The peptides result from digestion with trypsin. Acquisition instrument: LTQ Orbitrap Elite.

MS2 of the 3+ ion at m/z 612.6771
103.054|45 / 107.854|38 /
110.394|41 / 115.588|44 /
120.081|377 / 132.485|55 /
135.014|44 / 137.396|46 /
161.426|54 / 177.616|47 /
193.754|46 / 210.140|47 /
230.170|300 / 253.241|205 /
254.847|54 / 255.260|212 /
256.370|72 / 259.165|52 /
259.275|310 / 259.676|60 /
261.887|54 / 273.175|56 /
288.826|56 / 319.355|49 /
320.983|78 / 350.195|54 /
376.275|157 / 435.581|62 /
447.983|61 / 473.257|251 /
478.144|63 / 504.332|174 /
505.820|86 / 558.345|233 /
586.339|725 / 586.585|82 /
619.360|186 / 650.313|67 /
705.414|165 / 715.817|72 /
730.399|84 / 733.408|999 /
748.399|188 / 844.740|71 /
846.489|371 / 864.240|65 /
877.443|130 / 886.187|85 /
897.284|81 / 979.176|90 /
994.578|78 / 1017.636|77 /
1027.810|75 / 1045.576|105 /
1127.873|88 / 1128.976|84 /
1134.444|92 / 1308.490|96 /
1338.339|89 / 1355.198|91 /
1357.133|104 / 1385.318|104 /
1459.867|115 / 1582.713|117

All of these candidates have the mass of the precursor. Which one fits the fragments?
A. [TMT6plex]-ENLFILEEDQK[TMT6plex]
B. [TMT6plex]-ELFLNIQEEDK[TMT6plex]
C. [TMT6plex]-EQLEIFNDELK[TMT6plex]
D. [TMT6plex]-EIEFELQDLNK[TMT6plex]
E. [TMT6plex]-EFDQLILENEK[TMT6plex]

[TMT6plex]-ENLFILEEDQK[TMT6plex], candidate A.

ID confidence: high, 99%
Assigned peaks:
b4 733.408
b3 586.339
immonium F 120.081
b5 846.489
intact tag 230.170
b2 473.257
a3 558.345
y4 748.399
y3 619.360
y2 504.332
a4 705.414
y1 376.275
y5 877.443
y4-H2O 730.399